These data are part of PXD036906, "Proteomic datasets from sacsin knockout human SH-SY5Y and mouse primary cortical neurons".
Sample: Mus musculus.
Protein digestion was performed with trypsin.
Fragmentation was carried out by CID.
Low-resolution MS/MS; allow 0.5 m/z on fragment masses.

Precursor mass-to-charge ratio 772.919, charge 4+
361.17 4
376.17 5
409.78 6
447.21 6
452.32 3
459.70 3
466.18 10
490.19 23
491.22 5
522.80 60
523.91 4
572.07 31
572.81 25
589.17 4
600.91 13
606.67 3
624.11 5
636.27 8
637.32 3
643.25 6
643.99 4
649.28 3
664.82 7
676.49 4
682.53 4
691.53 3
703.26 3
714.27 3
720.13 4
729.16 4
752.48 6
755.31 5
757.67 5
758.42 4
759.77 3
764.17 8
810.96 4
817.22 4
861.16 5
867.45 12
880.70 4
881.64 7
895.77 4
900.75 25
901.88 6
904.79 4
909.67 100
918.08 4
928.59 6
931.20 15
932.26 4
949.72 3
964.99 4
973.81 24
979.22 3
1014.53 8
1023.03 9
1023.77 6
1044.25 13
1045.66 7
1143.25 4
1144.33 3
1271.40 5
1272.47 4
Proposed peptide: (tmt)-AC(cam)YPPLIVQPC(cam)SEVLTLTNNVNK(tmt) - 0.99
Mods: a TMT 6/10/11-plex tag on the N-terminus, carbamidomethylation on C2, carbamidomethylation on C11 and a TMT 6/10/11-plex tag on K23; Calculated mass: 3087.6503 Da; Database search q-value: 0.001; From protein: Plexin-A2 (Plxna2, P70207); Protein's organism: Mus musculus; Observed mass: 3087.647 Da
Matched peaks: y1 (376.17), b6^2+ (466.18), y2 (490.19), y2 iso1 (491.22), b7^2+ (522.80), b8^2+ or y3-NH3 (572.07), y3 (589.17), b3 (624.11), b9^2+ (636.27), y5 (817.22), y14-NH3^2+ or y14-H2O^2+ (900.75), y14^2+ (909.67), b6 (931.20), b6 iso1 (932.26), y15^2+ (973.81), y16^2+ (1023.03), b7 (1044.25), b9 (1271.40), b9 iso1 (1272.47)